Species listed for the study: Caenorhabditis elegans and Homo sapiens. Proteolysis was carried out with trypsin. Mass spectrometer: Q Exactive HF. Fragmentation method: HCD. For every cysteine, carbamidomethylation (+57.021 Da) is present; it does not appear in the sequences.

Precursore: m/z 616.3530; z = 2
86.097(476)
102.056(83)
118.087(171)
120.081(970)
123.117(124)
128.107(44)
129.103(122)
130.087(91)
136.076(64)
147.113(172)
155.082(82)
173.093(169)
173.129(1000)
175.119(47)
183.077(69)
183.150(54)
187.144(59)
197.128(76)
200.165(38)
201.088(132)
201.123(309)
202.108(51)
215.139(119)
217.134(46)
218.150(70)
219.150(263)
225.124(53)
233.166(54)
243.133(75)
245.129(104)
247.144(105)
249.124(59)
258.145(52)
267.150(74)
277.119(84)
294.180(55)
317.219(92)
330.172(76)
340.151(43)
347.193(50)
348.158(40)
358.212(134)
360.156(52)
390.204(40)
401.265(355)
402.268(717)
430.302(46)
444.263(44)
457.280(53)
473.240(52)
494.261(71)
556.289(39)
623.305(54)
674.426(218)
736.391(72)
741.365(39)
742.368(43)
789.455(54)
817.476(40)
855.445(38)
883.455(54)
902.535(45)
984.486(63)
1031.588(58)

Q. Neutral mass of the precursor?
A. The calculation (m/z − 1.00728) × 2 returns 1230.691 Da.

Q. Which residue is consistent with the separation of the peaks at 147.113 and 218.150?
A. Gap: 71.037 | Match: alanine (A) | Residue mass: 71.037

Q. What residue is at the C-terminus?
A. Lysine, i.e. K.

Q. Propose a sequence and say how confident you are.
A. SIELDPFLVAK
Match confidence: near certain, 99%

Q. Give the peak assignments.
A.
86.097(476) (immonium L/I)
102.056(83) (immonium E)
118.087(171) (none)
120.081(970) (immonium F)
123.117(124) (none)
128.107(44) (none)
129.103(122) (y1-H2O)
130.087(91) (y1-NH3)
136.076(64) (none)
147.113(172) (y1)
155.082(82) (none)
173.093(169) (none)
173.129(1000) (a2)
175.119(47) (none)
183.077(69) (none)
183.150(54) (none)
187.144(59) (none)
197.128(76) (none)
200.165(38) (none)
201.088(132) (none)
201.123(309) (b2)
202.108(51) (none)
215.139(119) (IE-CO internal)
217.134(46) (PF-CO internal)
218.150(70) (y2)
219.150(263) (none)
225.124(53) (IE-H2O internal)
233.166(54) (none)
243.133(75) (IE internal)
245.129(104) (PF internal)
247.144(105) (none)
249.124(59) (none)
258.145(52) (none)
267.150(74) (none)
277.119(84) (none)
294.180(55) (none)
317.219(92) (y3)
330.172(76) (none)
340.151(43) (none)
347.193(50) (none)
348.158(40) (none)
358.212(134) (PFL internal)
360.156(52) (DPF internal)
390.204(40) (none)
401.265(355) (none)
402.268(717) (none)
430.302(46) (y4)
444.263(44) (none)
457.280(53) (PFLV internal)
473.240(52) (LDPF internal)
494.261(71) (none)
556.289(39) (none)
623.305(54) (none)
674.426(218) (y6)
736.391(72) (none)
741.365(39) (none)
742.368(43) (none)
789.455(54) (y7)
817.476(40) (none)
855.445(38) (none)
883.455(54) (none)
902.535(45) (y8)
984.486(63) (none)
1031.588(58) (y9)

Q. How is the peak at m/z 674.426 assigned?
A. The signal at m/z 674.426 is annotated y6: the last 6 residues (PFLVAK), charge 1+.

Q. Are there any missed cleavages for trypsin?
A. No missed sites.